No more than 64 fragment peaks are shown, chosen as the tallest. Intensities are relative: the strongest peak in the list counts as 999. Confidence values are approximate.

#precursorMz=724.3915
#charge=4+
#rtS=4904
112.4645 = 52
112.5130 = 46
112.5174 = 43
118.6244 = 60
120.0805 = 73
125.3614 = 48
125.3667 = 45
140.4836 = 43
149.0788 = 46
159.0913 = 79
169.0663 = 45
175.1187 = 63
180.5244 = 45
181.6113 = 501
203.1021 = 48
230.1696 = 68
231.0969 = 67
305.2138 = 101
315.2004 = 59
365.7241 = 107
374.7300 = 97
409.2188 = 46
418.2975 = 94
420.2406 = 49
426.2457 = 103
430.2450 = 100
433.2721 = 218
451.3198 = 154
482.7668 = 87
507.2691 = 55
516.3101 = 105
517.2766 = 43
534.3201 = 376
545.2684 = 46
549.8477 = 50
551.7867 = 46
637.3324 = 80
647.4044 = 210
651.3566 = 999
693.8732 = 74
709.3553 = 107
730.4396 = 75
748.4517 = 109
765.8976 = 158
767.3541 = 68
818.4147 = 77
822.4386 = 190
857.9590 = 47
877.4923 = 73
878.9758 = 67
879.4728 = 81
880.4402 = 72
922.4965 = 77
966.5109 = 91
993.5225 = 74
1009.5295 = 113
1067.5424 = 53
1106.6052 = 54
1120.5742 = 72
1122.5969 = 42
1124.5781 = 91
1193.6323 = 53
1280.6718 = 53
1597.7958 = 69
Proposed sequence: none found
Precursor neutral mass: 2893.537 Da

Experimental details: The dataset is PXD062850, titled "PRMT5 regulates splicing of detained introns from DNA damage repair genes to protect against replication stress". Sample source (organism): Homo sapiens. The study asks why Merkel cell carcinoma cells are sensitive to PRMT5 inhibition. Cells were treated with a PRMT5 inhibitor for 4, 8 or 12 days and profiled by multiplexed TMT proteomics, alongside CRISPR screening and transcriptome analysis of detained intron splicing. Sample conditions: material: Merkel cell carcinoma cells. The proteins were cleaved with trypsin. Mass spectrometer Orbitrap Eclipse, fragmentation HCD.